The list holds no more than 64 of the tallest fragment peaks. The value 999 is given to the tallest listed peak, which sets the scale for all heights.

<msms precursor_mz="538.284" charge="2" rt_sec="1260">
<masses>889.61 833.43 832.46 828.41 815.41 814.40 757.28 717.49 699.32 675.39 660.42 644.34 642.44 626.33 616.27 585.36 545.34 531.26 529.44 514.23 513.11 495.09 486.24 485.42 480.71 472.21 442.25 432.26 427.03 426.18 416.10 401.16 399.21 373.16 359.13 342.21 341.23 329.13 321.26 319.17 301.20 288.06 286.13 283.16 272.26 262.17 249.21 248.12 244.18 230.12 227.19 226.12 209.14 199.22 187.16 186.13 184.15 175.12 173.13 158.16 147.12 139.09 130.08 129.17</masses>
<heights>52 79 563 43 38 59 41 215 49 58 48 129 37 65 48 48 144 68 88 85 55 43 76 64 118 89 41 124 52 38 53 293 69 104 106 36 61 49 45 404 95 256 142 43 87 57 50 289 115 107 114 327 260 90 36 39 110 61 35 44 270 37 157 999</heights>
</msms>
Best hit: DKDGDLIATK
Conf.: confident, 99%
Formula: C45H78N12O18 | Monoisotopic mass: 1074.5557 Da | Intensity explained: 64% | Backbone bonds with an ion: 9 of 9 | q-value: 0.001 | Protein: Calumenin (CALU, O43852) | Residues: 164-173 | Order not fixed by the main ion series: none
Peak assignments: 129.17 = y1-H2O, 147.12 = y1, 226.12 = b2-H2O, 230.12 = y2-H2O, 244.18 = b2, 248.12 = y2, 301.20 = y3-H2O, 319.17 = y3, 341.23 = b3-H2O, 359.13 = b3, 399.21 = b4-NH3, 416.10 = b4, 432.26 = y4, 480.71 = y9^2, 513.11 = b5-H2O, 514.23 = b5-NH3, 529.44 = prec-H2O^2, 531.26 = b5, 545.34 = y5, 616.27 = a6, 626.33 = b6-H2O, 642.44 = y6-H2O, 644.34 = b6, 660.42 = y6, 699.32 = y7-H2O, 717.49 = y7, 757.28 = b7, 814.40 = y8-H2O, 828.41 = b8, 832.46 = y8, 833.43 = y8 M+1

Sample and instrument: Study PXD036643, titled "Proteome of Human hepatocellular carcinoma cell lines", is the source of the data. Taxon: Homo sapiens. Digest: trypsin. Acquisition: HCD on Q Exactive HF. Expect fragment mass errors of up to 0.5 m/z.